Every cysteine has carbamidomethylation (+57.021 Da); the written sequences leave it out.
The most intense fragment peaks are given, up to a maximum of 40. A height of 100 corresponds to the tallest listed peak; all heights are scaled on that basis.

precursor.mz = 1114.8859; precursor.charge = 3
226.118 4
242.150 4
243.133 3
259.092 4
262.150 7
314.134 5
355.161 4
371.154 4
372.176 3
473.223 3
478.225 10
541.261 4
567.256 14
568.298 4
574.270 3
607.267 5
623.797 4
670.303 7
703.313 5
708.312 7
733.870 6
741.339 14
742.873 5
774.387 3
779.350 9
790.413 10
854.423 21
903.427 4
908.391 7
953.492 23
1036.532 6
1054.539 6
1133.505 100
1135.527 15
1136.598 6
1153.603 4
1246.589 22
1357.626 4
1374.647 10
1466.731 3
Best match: PASDGLEAIVTVTETLEELQLPQEATESESR, probability 99%
Modifications: none | Theoretical neutral mass: 3341.6362 Da | Backbone bonds with an ion: 17 of 30 | Order not fixed by the main ion series: P1-D4, G5-L6, T13-L19, P22-Q23, S28-E29, S30-R31
Peak identities:
| m/z | ion |
|---|---|
| 226.118 | internal PQ |
| 242.150 | internal LQ |
| 243.133 | internal LE |
| 259.092 | internal EE |
| 262.150 | y2 |
| 355.161 | internal PQE |
| 371.154 | b4 |
| 372.176 | internal LEE |
| 473.223 | internal ETLE |
| 478.225 | y4 |
| 541.261 | b6 |
| 567.256 | y10^2 |
| 607.267 | y5 |
| 623.797 | y11^2 |
| 670.303 | b7 |
| 708.312 | y6 |
| 741.339 | b8 |
| 779.350 | y7 |
| 854.423 | b9 |
| 908.391 | y8 |
| 953.492 | b10 |
| 1036.532 | b11-H2O |
| 1054.539 | b11 |
| 1133.505 | y10 |
| 1153.603 | b12 |
| 1246.589 | y11 |
| 1357.626 | y12-NH3 |
| 1374.647 | y12 |
| 1466.731 | b15-H2O |

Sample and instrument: Organism of origin: Homo sapiens. Fragmentation was done with HCD.